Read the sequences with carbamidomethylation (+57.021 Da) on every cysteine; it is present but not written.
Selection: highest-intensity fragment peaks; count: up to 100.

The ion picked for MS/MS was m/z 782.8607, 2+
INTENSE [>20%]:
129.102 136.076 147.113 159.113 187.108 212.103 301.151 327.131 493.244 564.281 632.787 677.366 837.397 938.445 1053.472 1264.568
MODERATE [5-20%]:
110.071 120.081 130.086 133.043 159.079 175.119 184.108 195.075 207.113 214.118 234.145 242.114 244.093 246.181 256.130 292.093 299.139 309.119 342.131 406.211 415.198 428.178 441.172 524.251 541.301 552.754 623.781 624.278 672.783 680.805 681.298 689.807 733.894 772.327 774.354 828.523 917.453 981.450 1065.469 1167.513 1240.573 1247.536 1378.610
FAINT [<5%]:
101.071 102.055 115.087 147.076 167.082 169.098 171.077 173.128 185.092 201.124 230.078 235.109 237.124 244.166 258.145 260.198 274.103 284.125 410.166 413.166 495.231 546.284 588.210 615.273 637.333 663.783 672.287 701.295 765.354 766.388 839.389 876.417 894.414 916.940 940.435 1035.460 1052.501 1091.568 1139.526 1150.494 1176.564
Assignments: {"y(1)-H2O": 129.102, "y(1)-NH3": 130.086, "imm(C(cam))": 133.043, "y(1)": 147.113, "a(2)": 159.113, "b(2)-H2O": 169.098, "internal-NP-CO": 184.108, "b(2)": 187.108, "internal-NP": 212.103, "internal-VN": 214.118, "internal-ND": 230.078, "y(2)": 246.181, "b(3)-NH3": 284.125, "b(3)": 301.151, "internal-PND": 327.131, "y(3)": 406.211, "internal-PNDT": 428.178, "internal-NPND": 441.172, "y(4)": 493.244, "y(5)": 564.281, "internal-PNDTC": 588.210, "y(11)-H2O^2": 623.781, "y(11)-NH3^2": 624.278, "y(11)^2": 632.787, "y(6)": 677.366, "y(12)-H2O^2": 680.805, "y(12)-NH3^2": 681.298, "y(12)^2": 689.807, "internal-PNDTCL": 701.295, "y(7)": 837.397, "y(8)": 938.445, "y(9)-H2O": 1035.460, "y(9)": 1053.472, "y(10)-NH3": 1150.494, "y(10)": 1167.513, "y(11)-NH3": 1247.536, "y(11)": 1264.568, "y(12)": 1378.610}
Proposed peptides:
1) SVNPNDTCLASCVK - 99%
Modified residues: only the fixed ones
Error: +3.0 ppm
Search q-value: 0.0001
Source protein: Tetraspanin-13 (TSPAN13, O95857)
Species: Homo sapiens
Residues whose order the peaks leave open: S1-V2

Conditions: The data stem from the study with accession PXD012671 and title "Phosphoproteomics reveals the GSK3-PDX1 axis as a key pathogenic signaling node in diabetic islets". Organisms in this study: Homo sapiens and Mus musculus. The sample: material: pancreatic islets. Protein cleavage by trypsin. How were the spectra acquired? On Q Exactive, using HCD.